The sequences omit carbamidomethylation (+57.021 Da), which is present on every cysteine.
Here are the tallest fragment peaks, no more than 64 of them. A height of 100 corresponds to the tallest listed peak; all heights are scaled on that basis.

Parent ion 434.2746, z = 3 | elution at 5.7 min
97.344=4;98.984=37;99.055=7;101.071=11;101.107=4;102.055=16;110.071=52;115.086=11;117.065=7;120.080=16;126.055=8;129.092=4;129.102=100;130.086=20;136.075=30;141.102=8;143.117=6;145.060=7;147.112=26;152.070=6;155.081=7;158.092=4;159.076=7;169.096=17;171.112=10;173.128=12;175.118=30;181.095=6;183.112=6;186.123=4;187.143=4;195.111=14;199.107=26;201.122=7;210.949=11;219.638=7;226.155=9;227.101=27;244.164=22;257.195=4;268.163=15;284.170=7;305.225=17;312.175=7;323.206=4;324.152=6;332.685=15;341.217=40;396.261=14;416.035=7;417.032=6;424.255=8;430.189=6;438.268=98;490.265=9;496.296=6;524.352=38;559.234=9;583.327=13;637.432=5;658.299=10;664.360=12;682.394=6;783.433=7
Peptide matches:
#1 IKKPAVPEPPPK: probable
Formula: C62H105N15O15
Calculated mass: 1299.7915 Da
Precursor mass error: +8.1 ppm
Share of listed intensity explained: 43%
Bonds covered: 5 of 11
Observed mass: 1299.802 Da
Order taken from the database: I1-V6, P7-E8
Marked peaks: 101.11 -> immonium K, 102.06 -> immonium E, 129.10 -> y1-18, 130.09 -> y1-17, 147.11 -> y1, 171.11 -> y3^2, 219.64 -> y4^2, 226.16 -> y2-18, 244.16 -> y2, 268.16 -> PAV internal, 323.21 -> y3-18, 324.15 -> PEP internal, 332.69 -> y6^2, 341.22 -> y3, 396.26 -> KPAV internal, 438.27 -> y4, 637.43 -> b6, 664.36 -> y6

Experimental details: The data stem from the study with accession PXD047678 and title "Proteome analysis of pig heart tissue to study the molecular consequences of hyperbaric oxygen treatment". This sample is of Sus scrofa domesticus origin. Sample details: material: heart tissue (left ventricle); treatment: control (normobaric ventilation); extract: Triton X-100 soluble supernatant. Digestion protease: trypsin. These are HCD spectra acquired on Q Exactive.